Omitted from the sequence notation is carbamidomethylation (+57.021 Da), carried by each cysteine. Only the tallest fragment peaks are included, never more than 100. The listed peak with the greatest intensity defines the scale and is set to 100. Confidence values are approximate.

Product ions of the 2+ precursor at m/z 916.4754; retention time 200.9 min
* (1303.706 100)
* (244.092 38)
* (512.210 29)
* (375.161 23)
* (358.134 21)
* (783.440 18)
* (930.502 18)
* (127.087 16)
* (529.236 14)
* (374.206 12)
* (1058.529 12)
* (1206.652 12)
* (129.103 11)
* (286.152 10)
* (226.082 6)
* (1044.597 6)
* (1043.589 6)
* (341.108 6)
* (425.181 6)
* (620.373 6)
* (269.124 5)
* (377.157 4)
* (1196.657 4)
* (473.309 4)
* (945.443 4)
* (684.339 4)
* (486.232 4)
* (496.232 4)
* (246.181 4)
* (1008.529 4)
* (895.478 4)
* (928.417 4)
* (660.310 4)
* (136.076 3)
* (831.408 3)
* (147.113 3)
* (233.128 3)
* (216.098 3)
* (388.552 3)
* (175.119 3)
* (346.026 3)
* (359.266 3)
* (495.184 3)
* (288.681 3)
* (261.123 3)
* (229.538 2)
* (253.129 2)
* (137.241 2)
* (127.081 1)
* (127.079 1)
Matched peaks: 147.11 is y1 +K; 246.18 is y2 +V; 359.27 is y3 +I; 473.31 is y4 +N; 620.37 is y5 +F; 783.44 is y6 +Y; 930.50 is y7 +F; 1043.59 is y8 +L; 1206.65 is y9 +Y; 1303.71 is y10 +P; 244.09 is b2 +NE; 358.13 is b3 +N; 529.24 is b4 +K[Carbamyl]; 129.10 is y1-H2O; 226.08 is b2-H2O; 341.11 is b3-NH3; 512.21 is b4-NH3; 216.10 is a2; 233.13 is int PY-CO; 261.12 is int PY; 286.15 is int NK[Carbamyl]; 374.21 is int PYL; 425.18 is int YFN; 684.34 is int PYLFY; 831.41 is int PYLFYF; 136.08 is imm(Y); 1044.60 is y8 13C
Match: NENK[Carbamyl]PYLFYFNIVK [firm, 99%]
Mods: carbamylation on K4
Molecular formula: C88H126N20O23
Calculated mass: 1830.9305 Da
Precursor error: +3.2 ppm
Bonds covered: 12 of 13
Source protein: Choline transporter-like protein 2 (SLC44A2, Q8IWA5)
Location: 81-94
Protein's organism: Homo sapiens
Observed mass: 1830.936 Da
Residues whose order the peaks leave open: N1-E2

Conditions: Sample species: Homo sapiens. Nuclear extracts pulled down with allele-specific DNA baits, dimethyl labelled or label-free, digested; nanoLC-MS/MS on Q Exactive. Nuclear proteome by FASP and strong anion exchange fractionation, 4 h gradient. Sample details: strain: LoVo. The proteins had been digested by trypsin. Fragmentation used: HCD.